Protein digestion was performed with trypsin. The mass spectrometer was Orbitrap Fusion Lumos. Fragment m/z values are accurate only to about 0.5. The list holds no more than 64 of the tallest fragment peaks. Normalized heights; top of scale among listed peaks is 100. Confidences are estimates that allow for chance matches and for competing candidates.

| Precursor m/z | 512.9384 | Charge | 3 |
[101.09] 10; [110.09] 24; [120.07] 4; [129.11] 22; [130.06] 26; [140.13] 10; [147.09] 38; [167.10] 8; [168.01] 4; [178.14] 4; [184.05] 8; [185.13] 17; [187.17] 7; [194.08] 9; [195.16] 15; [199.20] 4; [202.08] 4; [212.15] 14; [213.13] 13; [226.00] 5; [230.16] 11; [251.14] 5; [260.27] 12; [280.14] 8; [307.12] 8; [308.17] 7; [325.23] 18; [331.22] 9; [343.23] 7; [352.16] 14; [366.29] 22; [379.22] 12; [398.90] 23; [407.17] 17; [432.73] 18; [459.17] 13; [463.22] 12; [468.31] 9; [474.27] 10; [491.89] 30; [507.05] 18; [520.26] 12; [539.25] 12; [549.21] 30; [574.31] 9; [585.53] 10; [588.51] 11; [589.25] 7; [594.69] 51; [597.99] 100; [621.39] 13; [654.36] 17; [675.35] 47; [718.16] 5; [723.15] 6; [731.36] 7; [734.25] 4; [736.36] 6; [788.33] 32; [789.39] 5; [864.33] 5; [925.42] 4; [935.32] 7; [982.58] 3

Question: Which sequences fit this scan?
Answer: QTLPDGHLTDQALK
Confidence: near certain

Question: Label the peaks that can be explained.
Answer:
y1 +K: 147.09
y2 +L: 260.27
y3 +A: 331.22
y4 +Q: 459.17
y5 +D: 574.31
y6 +T: 675.35
y7 +L: 788.33
y8 +H: 925.42
y8^2: 463.22
y9 +G: 982.58
y9^2: 491.89
y10^2 +D: 549.21
y11^2 +P: 597.99
y11^3: 398.90
y12^2 +L: 654.36
b3 +QTL: 343.23
y1-H2O: 129.11
y1-NH3: 130.06
b2-H2O: 212.15
b7-H2O: 731.36
b7-H2O^2: 366.29
b11-H2O^2: 594.69
a1: 101.09
a2: 202.08
b2 or y4^2: 230.16
parent-H2O^3: 507.05
immonium H: 110.09
y7 M+1: 789.39

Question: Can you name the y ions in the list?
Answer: y1, y2, y3, y4, y5, y6, y7, y8, y9, y10, y11 and y12.